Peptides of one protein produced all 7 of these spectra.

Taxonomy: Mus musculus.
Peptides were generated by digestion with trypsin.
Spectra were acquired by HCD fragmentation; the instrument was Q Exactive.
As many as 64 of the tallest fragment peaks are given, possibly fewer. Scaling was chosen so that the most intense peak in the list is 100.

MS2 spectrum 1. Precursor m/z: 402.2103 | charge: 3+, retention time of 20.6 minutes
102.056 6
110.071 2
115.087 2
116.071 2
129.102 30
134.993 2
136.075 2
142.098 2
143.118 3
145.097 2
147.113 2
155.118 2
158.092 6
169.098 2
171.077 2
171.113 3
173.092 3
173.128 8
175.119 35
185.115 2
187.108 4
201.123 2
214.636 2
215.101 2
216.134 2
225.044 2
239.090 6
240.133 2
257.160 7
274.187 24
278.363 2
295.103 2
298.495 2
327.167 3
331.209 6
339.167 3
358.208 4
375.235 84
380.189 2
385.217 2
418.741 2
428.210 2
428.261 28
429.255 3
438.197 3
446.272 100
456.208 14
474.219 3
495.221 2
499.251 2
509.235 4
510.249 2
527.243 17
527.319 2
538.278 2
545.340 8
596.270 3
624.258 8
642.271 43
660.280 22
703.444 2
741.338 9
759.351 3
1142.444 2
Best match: ESKEADVATVR
Match probability: 0.99
Assigned peaks: 102.06 = a1, 143.12 = internal VA-CO, 158.09 = y1-NH3, 171.11 = internal VA, 173.09 = b3 2+, 173.13 = internal TV-CO, 175.12 = y1, 187.11 = internal DV-CO, 201.12 = internal TV, 214.64 = y4-H2O 2+, 215.10 = internal DV, 216.13 = internal SK, 257.16 = y2-NH3, 274.19 = y2, 327.17 = b3-H2O, 358.21 = y3-NH3, 375.24 = y3, 428.26 = y4-H2O, 446.27 = y4, 456.21 = b4-H2O, 474.22 = b4, 527.24 = b5-H2O, 545.34 = y5, 642.27 = b6-H2O, 660.28 = b6, 741.34 = b7-H2O, 759.35 = b7

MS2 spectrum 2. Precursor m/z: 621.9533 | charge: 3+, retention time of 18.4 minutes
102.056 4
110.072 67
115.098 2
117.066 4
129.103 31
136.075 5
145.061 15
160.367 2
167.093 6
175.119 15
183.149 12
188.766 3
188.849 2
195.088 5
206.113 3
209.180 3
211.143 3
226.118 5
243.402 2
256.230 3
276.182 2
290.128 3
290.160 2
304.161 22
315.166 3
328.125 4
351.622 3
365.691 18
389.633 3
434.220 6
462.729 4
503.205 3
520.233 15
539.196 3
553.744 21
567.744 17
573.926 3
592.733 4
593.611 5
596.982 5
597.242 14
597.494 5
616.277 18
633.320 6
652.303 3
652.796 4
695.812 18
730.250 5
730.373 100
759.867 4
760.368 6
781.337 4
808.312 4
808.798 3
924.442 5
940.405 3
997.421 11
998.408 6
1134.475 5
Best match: SGSNKSSYEGHPLSEER
Match probability: 0.99
Assigned peaks: 102.06 = immonium E, 110.07 = immonium H, 117.07 = a2, 136.08 = immonium Y, 145.06 = b2, 167.09 = internal GH-CO, 175.12 = y1, 183.15 = internal PL-CO, 195.09 = internal GH, 211.14 = internal PL, 304.16 = y2, 328.13 = b4-H2O, 365.69 = y6 2+, 434.22 = y7 2+, 462.73 = y8 2+, 503.21 = y4-NH3, 520.23 = y4, 567.74 = b11 2+, 616.28 = b12 2+, 633.32 = y5, 652.30 = y11 2+, 695.81 = y12 2+, 730.37 = y6, 759.87 = y13 2+, 760.37 = y13 2+ iso1, 924.44 = y8, 940.41 = b9, 997.42 = b10, 1134.48 = b11

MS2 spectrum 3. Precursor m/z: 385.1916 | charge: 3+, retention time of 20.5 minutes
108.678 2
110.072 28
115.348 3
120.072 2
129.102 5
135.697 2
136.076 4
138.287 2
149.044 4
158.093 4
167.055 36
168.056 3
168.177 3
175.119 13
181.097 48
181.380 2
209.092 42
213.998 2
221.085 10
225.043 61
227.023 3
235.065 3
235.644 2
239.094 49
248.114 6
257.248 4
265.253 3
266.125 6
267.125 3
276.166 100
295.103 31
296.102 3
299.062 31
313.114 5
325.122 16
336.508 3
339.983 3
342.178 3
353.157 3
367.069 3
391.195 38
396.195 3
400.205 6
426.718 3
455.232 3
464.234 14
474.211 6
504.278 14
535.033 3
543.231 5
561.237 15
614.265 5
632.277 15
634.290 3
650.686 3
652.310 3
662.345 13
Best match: EPGAHSALDTR
Match probability: 0.99
Assigned peaks: 110.07 = immonium H, 158.09 = y1-NH3, 175.12 = y1, 209.09 = b2-H2O, 266.13 = internal GAH, 276.17 = y2, 342.18 = y10 3+, 353.16 = internal GAHS, 391.20 = y3, 400.21 = y7 2+, 426.72 = y8-H2O 2+, 455.23 = y9-H2O 2+, 464.23 = y9 2+, 474.21 = b5-H2O, 504.28 = y4, 561.24 = b6-H2O, 632.28 = b7-H2O, 662.35 = y6

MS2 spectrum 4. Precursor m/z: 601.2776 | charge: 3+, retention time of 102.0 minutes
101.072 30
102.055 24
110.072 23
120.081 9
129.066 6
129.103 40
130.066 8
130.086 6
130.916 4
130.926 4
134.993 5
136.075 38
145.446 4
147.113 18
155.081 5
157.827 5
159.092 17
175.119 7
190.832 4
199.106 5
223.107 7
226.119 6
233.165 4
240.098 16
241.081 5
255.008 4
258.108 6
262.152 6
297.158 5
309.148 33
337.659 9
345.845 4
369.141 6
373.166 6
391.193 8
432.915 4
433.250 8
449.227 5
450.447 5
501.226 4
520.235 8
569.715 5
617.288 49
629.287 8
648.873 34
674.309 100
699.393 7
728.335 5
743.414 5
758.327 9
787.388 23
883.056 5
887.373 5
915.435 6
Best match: WWQQEEQLGPEESR
Match probability: 0.99
Assigned peaks: 101.07 = immonium Q, 102.06 = immonium E, 155.08 = internal GP, 159.09 = immonium W, 175.12 = y1, 240.10 = internal QE-H2O, 258.11 = internal QE, 262.15 = y2, 309.15 = y5 2+, 337.66 = y6 2+, 373.17 = b2, 391.19 = y3, 449.23 = y8-H2O 2+, 501.23 = b3, 520.24 = y4, 617.29 = y5, 629.29 = b4, 674.31 = y6, 758.33 = b5, 787.39 = y7, 887.37 = b6

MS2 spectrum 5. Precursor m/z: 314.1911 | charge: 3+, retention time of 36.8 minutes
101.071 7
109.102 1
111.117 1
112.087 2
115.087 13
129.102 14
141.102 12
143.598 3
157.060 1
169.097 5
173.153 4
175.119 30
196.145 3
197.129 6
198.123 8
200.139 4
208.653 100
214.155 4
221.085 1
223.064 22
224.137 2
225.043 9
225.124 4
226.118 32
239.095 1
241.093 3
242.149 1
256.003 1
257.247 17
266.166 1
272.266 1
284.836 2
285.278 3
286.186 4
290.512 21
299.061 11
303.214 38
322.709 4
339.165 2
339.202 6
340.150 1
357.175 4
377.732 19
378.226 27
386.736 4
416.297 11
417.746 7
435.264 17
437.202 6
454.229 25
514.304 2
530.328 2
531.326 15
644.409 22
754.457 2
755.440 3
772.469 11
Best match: APQLDLKR
Match probability: 0.99
Assigned peaks: 101.07 = immonium Q, 112.09 = immonium R-NH3, 141.10 = a2, 143.60 = y2-NH3 2+, 169.10 = b2, 175.12 = y1, 198.12 = internal PQ-CO, 200.14 = y3-NH3 2+, 208.65 = y3 2+, 214.16 = internal QL-CO, 226.12 = internal PQ, 242.15 = internal QL, 266.17 = y4 2+, 286.19 = y2-NH3, 290.51 = y7 3+, 303.21 = y2, 322.71 = y5 2+, 339.20 = internal PQL, 357.18 = internal QLD, 377.73 = y6-H2O 2+, 378.23 = y6-NH3 2+, 386.74 = y6 2+, 416.30 = y3, 435.26 = y7 2+, 454.23 = internal PQLD, 531.33 = y4, 644.41 = y5, 754.46 = y6-H2O, 755.44 = y6-NH3, 772.47 = y6

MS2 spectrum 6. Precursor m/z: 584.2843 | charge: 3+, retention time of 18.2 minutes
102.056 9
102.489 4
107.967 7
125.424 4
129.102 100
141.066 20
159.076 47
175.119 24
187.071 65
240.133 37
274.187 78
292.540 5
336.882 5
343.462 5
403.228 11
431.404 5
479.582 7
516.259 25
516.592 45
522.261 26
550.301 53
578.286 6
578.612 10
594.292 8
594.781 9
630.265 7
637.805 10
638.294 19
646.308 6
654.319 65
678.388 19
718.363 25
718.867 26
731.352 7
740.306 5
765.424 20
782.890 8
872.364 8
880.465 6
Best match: GEEKGENQNSKFEVR
Match probability: 0.99
Assigned peaks: 102.06 = immonium E, 159.08 = a2, 175.12 = y1, 187.07 = b2, 274.19 = y2, 403.23 = y3, 522.26 = y13 3+, 550.30 = y4, 578.29 = prec-H2O 3+, 578.61 = prec-NH3 3+, 630.27 = b6, 654.32 = y11 2+, 678.39 = y5, 718.36 = y12 2+, 718.87 = y12 2+ iso1, 765.42 = y6, 782.89 = y13 2+, 872.36 = b8

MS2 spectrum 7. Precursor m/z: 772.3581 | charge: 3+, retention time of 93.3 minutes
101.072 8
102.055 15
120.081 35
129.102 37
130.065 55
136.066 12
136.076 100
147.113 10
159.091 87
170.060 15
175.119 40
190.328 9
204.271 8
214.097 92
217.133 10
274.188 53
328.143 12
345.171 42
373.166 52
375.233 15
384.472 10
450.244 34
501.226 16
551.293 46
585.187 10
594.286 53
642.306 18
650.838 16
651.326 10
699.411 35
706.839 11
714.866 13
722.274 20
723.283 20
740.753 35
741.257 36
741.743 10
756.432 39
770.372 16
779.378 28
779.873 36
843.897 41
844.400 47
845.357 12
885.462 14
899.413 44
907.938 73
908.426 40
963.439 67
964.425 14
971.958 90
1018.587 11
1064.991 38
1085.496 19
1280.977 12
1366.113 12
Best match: WWQQEEQLGPEESREEVR
Match probability: 0.90
Assigned peaks: 101.07 = immonium Q, 102.06 = immonium E, 159.09 = immonium W, 175.12 = y1, 274.19 = y2, 345.17 = a2, 373.17 = b2, 501.23 = b3, 594.29 = y10 2+, 642.31 = y11-NH3 2+, 650.84 = y11 2+, 714.87 = y12 2+, 770.37 = y13-H2O 2+, 779.38 = y13 2+, 779.87 = y13 2+ iso1, 843.90 = y14 2+, 844.40 = y14 2+ iso1, 899.41 = y15-NH3 2+, 907.94 = y15 2+, 963.44 = y16-NH3 2+, 971.96 = y16 2+, 1064.99 = y17 2+

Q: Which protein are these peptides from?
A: Secretogranin-1 (Chgb, P16014).

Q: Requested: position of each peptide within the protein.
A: GEEKGENQNSKFEVR (70-84), SGSNKSSYEGHPLSEER (295-311), ESKEADVATVR (317-327), EPGAHSALDTR (423-433), WWQQEEQLGPEESR (481-494), WWQQEEQLGPEESREEVR (481-498), APQLDLKR (592-599).

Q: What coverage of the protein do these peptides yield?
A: The peptides include 80 of the 677 residues of the protein (12%).